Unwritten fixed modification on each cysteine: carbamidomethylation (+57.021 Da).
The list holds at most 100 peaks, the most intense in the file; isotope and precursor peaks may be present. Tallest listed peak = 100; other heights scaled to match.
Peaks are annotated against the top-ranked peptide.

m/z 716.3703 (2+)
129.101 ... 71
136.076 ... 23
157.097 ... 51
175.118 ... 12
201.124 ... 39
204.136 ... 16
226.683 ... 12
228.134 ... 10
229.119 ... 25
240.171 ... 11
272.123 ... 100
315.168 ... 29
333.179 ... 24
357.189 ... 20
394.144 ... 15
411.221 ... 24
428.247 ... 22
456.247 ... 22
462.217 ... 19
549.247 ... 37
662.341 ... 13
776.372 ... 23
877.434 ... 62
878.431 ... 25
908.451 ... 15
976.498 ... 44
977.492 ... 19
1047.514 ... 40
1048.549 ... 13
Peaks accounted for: a2 = 129.101 | b2 = 157.097 | internal-VT = 201.124 | y2 = 204.136 | internal-NL = 228.134 | internal-DL = 229.119 | b3 = 272.123 | y3-H2O = 315.168 | y3 = 333.179 | b5 = 456.247 | y4 = 462.217 | y5 = 549.247 | y6 = 662.341 | y7 = 776.372 | y8 = 877.434 | y8 iso1 = 878.431 | y9 = 976.498 | y10 = 1047.514
Top hit: GVDLAVTNLSEEGK
Assignment confidence: firm
Alternatives: n/a
Modified residues: none
Theoretical neutral mass: 1430.7253 Da
Precursor error: +0.5 ppm
Species: Streptococcus pneumoniae
Stretches of unproven order: G1-V2, G13-K14

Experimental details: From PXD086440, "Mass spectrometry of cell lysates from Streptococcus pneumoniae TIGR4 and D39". Organisms in this study: Streptococcus pneumoniae TIGR4 and Streptococcus pneumoniae D39. Protease for the digest: trypsin. Instrument of acquisition: Q Exactive HF.